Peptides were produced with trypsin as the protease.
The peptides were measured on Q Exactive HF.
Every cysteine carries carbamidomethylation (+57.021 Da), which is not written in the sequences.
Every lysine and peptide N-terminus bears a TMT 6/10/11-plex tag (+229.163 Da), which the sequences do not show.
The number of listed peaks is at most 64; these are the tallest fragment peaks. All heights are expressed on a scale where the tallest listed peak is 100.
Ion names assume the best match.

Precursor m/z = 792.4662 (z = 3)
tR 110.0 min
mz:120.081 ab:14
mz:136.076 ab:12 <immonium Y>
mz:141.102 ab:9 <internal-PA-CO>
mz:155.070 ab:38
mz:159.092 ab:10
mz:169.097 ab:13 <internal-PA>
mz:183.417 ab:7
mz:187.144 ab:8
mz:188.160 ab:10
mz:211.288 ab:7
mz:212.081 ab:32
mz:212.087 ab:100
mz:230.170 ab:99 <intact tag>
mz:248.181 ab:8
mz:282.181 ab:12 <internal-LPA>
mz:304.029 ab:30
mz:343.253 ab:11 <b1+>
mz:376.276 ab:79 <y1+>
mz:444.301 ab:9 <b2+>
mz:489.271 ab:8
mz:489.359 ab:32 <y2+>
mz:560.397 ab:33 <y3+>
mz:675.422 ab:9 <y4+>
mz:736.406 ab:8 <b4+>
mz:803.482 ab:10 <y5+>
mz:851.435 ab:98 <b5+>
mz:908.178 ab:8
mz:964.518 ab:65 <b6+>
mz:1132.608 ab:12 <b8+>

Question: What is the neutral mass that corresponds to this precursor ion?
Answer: 2374.377 Da, i.e. (m/z − 1.00728) × 3.

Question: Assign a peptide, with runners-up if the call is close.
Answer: ITYEDLPAIITIQDAIK [near certain, 99%]